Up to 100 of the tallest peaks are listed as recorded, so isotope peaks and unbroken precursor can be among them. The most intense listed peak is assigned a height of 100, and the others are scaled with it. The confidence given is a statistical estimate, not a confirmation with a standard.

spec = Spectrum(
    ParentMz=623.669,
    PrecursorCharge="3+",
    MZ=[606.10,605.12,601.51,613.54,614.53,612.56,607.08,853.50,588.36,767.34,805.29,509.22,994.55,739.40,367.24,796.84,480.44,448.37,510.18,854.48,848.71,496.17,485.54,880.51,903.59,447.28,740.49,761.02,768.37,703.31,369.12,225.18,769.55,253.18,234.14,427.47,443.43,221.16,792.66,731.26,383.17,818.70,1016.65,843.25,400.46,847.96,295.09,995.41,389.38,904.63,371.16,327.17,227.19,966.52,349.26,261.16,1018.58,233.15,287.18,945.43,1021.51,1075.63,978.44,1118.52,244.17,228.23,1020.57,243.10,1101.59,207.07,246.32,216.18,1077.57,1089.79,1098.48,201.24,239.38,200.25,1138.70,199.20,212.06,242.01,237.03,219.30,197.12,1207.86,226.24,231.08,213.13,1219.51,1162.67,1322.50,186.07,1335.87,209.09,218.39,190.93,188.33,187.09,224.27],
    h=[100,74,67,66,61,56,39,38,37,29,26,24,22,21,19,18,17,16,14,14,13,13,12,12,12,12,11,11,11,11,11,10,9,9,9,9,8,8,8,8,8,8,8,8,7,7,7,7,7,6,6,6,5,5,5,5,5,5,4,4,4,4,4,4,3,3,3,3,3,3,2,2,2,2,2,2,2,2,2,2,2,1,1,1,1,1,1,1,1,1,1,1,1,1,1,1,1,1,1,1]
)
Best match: FLTK(cam)WGLINYQVDSK
Confidence: moderate, 65%
Fragment assignments:
| m/z | ion |
|---|---|
| 216.18 | y2-H2O |
| 233.15 | a2 |
| 234.14 | y2 |
| 261.16 | b2 |
| 349.26 | y3 |
| 367.24 | b5 2+ |
| 427.47 | y7 2+ |
| 443.43 | b7-H2O 2+ |
| 448.37 | y4 |
| 509.22 | b8 2+ |
| 739.40 | y6 |
| 740.49 | y6 iso1 |
| 761.02 | b12 2+ |
| 805.29 | y13 2+ |
| 818.70 | b13 2+ |
| 853.50 | y7 |
| 854.48 | y7 iso1 |
| 903.59 | b7 |
| 904.63 | b7 iso1 |
| 966.52 | y8 |
| 1016.65 | b8 |

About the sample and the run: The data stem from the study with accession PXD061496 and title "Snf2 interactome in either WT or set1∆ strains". The sample was taken from Saccharomyces cerevisiae. Conditions of this sample: material: Snf2-GFP affinity purification; extract: GFP nanobody pull-down, in-gel trypsin digest. Proteins were proteolysed with trypsin. Instrument = Orbitrap Fusion. Fragment tolerance: 0.5 m/z.